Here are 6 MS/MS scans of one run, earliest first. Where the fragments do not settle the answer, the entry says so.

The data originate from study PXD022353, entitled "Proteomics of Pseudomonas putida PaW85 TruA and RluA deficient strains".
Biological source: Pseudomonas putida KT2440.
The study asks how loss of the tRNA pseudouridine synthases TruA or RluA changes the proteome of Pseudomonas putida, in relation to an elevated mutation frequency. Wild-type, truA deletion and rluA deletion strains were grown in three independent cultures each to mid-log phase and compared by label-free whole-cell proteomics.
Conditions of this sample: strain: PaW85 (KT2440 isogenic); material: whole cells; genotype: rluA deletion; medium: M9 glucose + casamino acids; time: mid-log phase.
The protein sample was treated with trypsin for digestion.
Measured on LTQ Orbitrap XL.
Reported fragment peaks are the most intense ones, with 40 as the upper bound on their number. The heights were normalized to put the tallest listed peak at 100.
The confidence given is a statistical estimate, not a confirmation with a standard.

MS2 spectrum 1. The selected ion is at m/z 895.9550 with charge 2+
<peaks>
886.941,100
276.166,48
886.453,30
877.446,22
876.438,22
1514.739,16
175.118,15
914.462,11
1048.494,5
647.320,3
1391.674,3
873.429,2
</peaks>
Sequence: RTGAVKEGDEVVGSETR via the M+1 peak, probability 90%
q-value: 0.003
Protein match: Protein RecA (recA, Q88ME4)
Protein positions: 226-242
Labelled peaks: precursor-NH3++ at 886.941, y2 at 276.166, precursor-H2O++ at 886.453, y8 iso1 at 877.446, y8 at 876.438, b15 at 1514.739, y1 at 175.118, b9 at 914.462, y10 at 1048.494

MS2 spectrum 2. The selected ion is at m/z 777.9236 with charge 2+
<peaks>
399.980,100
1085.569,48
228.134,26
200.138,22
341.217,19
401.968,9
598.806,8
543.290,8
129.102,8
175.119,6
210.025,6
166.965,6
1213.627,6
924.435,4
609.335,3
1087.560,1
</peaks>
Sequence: NLLQPEHLTVYAR via the M+1 peak, probability 90%
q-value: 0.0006
Protein match: NADPH-dependent 7-cyano-7-deazaguanine reductase (queF, Q88KX9)
Protein positions: 236-248
Labelled peaks: y9 at 1085.569, b2 at 228.134, a2 at 200.138, b3 at 341.217, y10-NH3++ at 598.806, y9++ at 543.290, y1 at 175.119, y10 at 1213.627, y5 at 609.335

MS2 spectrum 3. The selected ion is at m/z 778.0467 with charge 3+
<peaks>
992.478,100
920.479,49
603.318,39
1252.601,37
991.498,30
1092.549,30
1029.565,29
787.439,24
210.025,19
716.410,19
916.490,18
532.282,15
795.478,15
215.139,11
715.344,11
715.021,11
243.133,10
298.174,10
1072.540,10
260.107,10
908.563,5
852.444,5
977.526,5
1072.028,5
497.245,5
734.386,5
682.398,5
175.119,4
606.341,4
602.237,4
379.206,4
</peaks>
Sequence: MQLEDTGQGNEVLEALAQTQR via the M+1 peak, probability 90%
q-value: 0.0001
Protein match: Chemotaxis protein CheA (PP_1492, Q88MS6)
Protein positions: 235-255
Labelled peaks: y5 at 603.318, y9 at 1029.565, y7 at 787.439, y6 at 716.410, y8 at 916.490, y4 at 532.282, b2 at 260.107, y1 at 175.119

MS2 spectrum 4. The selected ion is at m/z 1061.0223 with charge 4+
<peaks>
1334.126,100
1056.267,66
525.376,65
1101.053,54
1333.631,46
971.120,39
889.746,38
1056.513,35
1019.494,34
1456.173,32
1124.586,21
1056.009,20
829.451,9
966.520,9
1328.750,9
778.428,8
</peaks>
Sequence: KPLFGTNPIAFAAPC[Carbamidomethyl]AEHDPIVFDMATSAMAHGDVQIAAR via the M+3 peak, probability 60%
Labelled peaks: precursor-NH3++++ iso1 at 1056.267, y21++ at 1101.053, precursor-NH3++++ iso2 at 1056.513, b19++ at 1019.494, b21++ at 1124.586, precursor-NH3++++ at 1056.009, y8 at 829.451, y9 at 966.520, b13 at 1328.750

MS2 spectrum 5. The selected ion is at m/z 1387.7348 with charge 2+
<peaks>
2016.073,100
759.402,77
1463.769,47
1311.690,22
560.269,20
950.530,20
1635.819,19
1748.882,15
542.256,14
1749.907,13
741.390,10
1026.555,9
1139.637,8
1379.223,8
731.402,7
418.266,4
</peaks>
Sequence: KAPDFTVPAVLGN[Deamidated]GEIVDSFNLASAIK, probability 60%
Labelled peaks: y20 at 2016.073, b7 at 759.402, y14 at 1463.769, b13 at 1311.690, int PDFTV at 560.269, y9 at 950.530, y16 at 1635.819, y17 at 1748.882, b5-NH3 at 542.256, b7-H2O at 741.390, b10 at 1026.555, b11 at 1139.637, precursor-NH3++ at 1379.223, a7 at 731.402, y4 at 418.266

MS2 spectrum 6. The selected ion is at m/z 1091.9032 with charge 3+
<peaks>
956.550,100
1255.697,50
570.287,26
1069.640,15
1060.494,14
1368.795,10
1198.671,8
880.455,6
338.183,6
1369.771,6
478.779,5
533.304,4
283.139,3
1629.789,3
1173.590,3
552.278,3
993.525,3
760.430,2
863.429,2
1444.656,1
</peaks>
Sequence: VTSPGQPNVLTGTDFDLYIGELPVNITGTVR, probability 90%
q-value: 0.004
Protein match: Copper resistance protein A (copA-II, Q88C03)
Protein positions: 33-63
Labelled peaks: y9 at 956.550, y12 at 1255.697, b6 at 570.287, y10 at 1069.640, y13 at 1368.795, y11 at 1198.671, b9 at 880.455, y9++ at 478.779, y5 at 533.304, int PGQ at 283.139, b16 at 1629.789, b6-H2O at 552.278, b10 at 993.525, y7 at 760.430, b9-NH3 at 863.429